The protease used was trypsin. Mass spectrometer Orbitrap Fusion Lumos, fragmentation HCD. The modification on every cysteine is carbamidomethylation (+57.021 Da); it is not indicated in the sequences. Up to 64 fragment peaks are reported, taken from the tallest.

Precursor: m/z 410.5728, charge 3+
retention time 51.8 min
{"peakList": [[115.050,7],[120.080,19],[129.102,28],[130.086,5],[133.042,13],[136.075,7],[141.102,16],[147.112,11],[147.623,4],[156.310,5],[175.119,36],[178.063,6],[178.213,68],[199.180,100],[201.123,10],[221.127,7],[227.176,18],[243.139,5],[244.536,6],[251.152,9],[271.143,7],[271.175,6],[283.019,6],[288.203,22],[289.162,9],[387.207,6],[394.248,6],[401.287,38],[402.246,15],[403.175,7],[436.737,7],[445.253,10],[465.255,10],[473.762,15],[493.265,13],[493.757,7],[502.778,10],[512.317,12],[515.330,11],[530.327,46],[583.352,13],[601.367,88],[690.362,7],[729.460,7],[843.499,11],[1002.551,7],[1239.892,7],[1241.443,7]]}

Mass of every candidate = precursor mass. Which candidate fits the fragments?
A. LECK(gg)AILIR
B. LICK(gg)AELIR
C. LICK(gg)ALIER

B, peptide LICK(gg)AELIR. Matching the b and y ions to the spectrum gives 3 for A, 8 for B and 6 for C.

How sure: 99%
Fragment ions: 133.042 immonium C(cam) | 175.119 y1 | 199.180 a2 | 227.176 b2 | 271.175 y2-NH3 | 288.203 y2 | 387.207 b3 | 401.287 y3 | 403.175 int CK(gg) | 493.265 y7-H2O 2+ | 493.757 y7-NH3 2+ | 512.317 y4-H2O | 530.327 y4 | 583.352 y5-H2O | 601.367 y5 | 843.499 y6